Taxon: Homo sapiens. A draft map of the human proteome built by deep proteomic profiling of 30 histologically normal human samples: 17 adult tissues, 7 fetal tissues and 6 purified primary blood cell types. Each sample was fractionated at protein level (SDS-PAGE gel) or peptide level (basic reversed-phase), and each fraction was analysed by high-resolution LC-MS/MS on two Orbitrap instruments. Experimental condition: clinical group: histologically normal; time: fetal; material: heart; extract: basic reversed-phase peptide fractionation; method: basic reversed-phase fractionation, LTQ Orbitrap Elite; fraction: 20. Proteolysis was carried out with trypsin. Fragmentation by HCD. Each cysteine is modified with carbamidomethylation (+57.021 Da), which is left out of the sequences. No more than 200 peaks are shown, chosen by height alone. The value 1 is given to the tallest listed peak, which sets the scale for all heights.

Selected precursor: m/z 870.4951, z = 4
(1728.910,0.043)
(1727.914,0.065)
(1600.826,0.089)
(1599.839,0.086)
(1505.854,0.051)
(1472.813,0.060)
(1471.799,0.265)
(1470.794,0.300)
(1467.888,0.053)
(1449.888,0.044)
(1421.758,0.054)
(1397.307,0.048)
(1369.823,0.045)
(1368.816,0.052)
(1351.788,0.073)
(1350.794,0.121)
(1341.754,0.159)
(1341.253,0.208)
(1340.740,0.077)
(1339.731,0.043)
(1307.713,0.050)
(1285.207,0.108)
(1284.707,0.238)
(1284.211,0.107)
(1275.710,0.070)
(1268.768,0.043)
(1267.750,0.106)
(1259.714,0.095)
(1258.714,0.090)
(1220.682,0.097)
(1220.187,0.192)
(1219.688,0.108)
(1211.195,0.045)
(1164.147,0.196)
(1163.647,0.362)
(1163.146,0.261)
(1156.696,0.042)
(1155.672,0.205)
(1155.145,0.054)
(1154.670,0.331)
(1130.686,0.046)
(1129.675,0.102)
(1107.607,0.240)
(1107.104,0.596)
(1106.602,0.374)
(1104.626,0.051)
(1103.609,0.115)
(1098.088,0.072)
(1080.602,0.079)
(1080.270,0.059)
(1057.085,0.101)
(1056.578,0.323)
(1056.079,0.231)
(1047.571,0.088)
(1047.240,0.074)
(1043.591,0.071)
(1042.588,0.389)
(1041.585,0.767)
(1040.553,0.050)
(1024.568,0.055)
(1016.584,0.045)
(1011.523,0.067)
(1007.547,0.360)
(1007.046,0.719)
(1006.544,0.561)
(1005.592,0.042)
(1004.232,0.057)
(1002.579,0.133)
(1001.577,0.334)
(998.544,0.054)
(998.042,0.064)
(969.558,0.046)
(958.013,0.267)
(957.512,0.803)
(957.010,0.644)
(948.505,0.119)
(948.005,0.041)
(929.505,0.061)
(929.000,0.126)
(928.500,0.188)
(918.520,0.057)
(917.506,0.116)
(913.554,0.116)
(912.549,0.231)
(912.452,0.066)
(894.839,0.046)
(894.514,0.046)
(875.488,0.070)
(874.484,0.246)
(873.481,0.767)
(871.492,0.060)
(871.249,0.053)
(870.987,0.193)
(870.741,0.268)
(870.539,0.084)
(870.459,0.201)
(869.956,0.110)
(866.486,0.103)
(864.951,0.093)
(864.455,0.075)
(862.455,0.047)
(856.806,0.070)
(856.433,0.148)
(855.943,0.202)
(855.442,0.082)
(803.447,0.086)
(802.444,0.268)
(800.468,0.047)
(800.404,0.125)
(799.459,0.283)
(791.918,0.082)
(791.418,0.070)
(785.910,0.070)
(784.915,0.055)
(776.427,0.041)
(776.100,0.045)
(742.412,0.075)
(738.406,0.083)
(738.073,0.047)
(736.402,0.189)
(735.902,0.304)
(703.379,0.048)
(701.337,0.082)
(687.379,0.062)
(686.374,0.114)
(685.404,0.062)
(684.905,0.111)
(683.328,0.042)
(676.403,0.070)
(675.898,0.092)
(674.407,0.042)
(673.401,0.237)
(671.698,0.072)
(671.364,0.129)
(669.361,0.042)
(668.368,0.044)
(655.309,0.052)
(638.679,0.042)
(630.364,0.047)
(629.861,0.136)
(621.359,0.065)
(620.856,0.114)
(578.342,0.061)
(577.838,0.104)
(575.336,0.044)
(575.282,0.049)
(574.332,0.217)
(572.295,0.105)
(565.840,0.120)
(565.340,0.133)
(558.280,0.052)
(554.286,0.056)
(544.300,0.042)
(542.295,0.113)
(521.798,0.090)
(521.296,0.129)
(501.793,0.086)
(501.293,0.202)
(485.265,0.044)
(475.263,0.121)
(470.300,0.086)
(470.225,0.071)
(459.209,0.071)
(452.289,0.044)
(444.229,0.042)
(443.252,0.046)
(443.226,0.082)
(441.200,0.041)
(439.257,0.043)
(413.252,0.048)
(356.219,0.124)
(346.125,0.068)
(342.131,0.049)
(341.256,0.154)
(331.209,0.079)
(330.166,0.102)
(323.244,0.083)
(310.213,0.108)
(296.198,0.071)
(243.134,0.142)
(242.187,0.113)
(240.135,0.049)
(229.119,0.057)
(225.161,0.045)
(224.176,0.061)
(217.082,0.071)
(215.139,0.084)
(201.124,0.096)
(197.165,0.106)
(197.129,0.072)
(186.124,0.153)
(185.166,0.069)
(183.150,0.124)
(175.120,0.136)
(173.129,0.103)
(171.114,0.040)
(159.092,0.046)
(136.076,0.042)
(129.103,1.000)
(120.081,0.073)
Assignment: KLVESELLEILTVVGKQEPDEKKAEVVQTAR - firm, 99%
Calculated mass: 3477.9294 Da
Mass error: +6.3 ppm
Intensity explained: 76%
Backbone bonds with an ion: 25 of 30
Protein match: Protein unc-45 homolog B (UNC45B, Q8IWX7)
Residues: 885-915
Protein's organism: Homo sapiens
Order not shown by the fragments: K1-L2, S5-E6, P19-D20, Q28-A30
Annotated peaks: 175.120 -> y1, 475.263 -> y4, 574.332 -> y5, 673.401 -> y6, 802.444 -> y7, 873.481 -> y8, 1001.577 -> y9, 501.293 -> y9²⁺, 1129.675 -> y10, 565.340 -> y10²⁺, 1258.714 -> y11, 629.861 -> y11²⁺, 1470.794 -> y13, 735.902 -> y13²⁺, 1599.839 -> y14, 864.455 -> y15²⁺, 928.500 -> y16²⁺, 957.010 -> y17²⁺, 1006.544 -> y18²⁺, 671.364 -> y18³⁺, 1056.079 -> y19²⁺, 1106.602 -> y20²⁺, 738.073 -> y20³⁺, 1163.146 -> y21²⁺, 1219.688 -> y22²⁺, 1284.211 -> y23²⁺, 1340.740 -> y24²⁺, 242.187 -> b2, 341.256 -> b3, 470.300 -> b4, 686.374 -> b6, 799.459 -> b7, 912.549 -> b8, 1041.585 -> b9, 521.296 -> b9²⁺, 1154.670 -> b10, 577.838 -> b10²⁺, 1267.750 -> b11, 684.905 -> b12²⁺, 620.856 -> y11-H2O²⁺, 791.418 -> y14-H2O²⁺, 855.442 -> y15-H2O²⁺, 855.943 -> y15-NH3²⁺, 948.005 -> y17-H2O²⁺, 948.505 -> y17-NH3²⁺, 1098.088 -> y20-NH3²⁺, 224.176 -> b2-H2O, 225.161 -> b2-NH3, 323.244 -> b3-H2O, 452.289 -> b4-H2O, 668.368 -> b6-H2O, 1024.568 -> b9-NH3, 1350.794 -> b12-H2O, 675.898 -> b12-H2O²⁺, 173.129 -> int(TV-CO), 186.124 -> int(GK), 197.129 -> int(LT-H2O), 201.124 -> int(TV), 215.139 -> int(LT), 217.082 -> int(ES), 229.119 -> int(VE), 243.134 -> int(EL), 330.166 -> int(SEL), 342.131 -> int(EPD), 346.125 -> int(ESE), 356.219 -> int(ELL), 413.252 -> int(VGKQ), 443.226 -> int(GKQE), 443.252 -> int(SELL), 459.209 -> int(ESEL), 470.225 -> int(PDEK), 485.265 -> int(ELLE), 669.361 -> int(PDEKKA), 444.229 -> int(GKQE) isotope, 501.793 -> y9²⁺ isotope, 521.798 -> b9²⁺ isotope, 565.840 -> y10²⁺ isotope, 575.336 -> y5 isotope, 578.342 -> b10²⁺ isotope, 621.359 -> y11-H2O²⁺ isotope, 630.364 -> y11²⁺ isotope, 671.698 -> y18³⁺ isotope, 674.407 -> y6 isotope, 676.403 -> b12-H2O²⁺ isotope, 685.404 -> b12²⁺ isotope, 687.379 -> b6 isotope, 736.402 -> y13²⁺ isotope, 738.406 -> y20³⁺ isotope, 791.918 -> y14-H2O²⁺ isotope, 800.468 -> b7 isotope, 803.447 -> y7 isotope, 864.951 -> y15²⁺ isotope, 874.484 -> y8 isotope, 875.488 -> y8 2nd isotope, 913.554 -> b8 isotope, 929.000 -> y16²⁺ isotope, 929.505 -> y16²⁺ 2nd isotope, 957.512 -> y17²⁺ isotope, 958.013 -> y17²⁺ 2nd isotope, 1002.579 -> y9 isotope, 1007.046 -> y18²⁺ isotope, 1007.547 -> y18²⁺ 2nd isotope, 1042.588 -> b9 isotope, 1043.591 -> b9 2nd isotope, 1056.578 -> y19²⁺ isotope, 1057.085 -> y19²⁺ 2nd isotope, 1107.104 -> y20²⁺ isotope, 1107.607 -> y20²⁺ 2nd isotope, 1130.686 -> y10 isotope, 1155.672 -> b10 isotope, 1163.647 -> y21²⁺ isotope, 1164.147 -> y21²⁺ 2nd isotope, 1220.187 -> y22²⁺ isotope, 1220.682 -> y22²⁺ 2nd isotope, 1259.714 -> y11 isotope, 1284.707 -> y23²⁺ isotope, 1285.207 -> y23²⁺ 2nd isotope, 1341.253 -> y24²⁺ isotope, 1341.754 -> y24²⁺ 2nd isotope, 1351.788 -> b12-H2O isotope, 1471.799 -> y13 isotope, 1472.813 -> y13 2nd isotope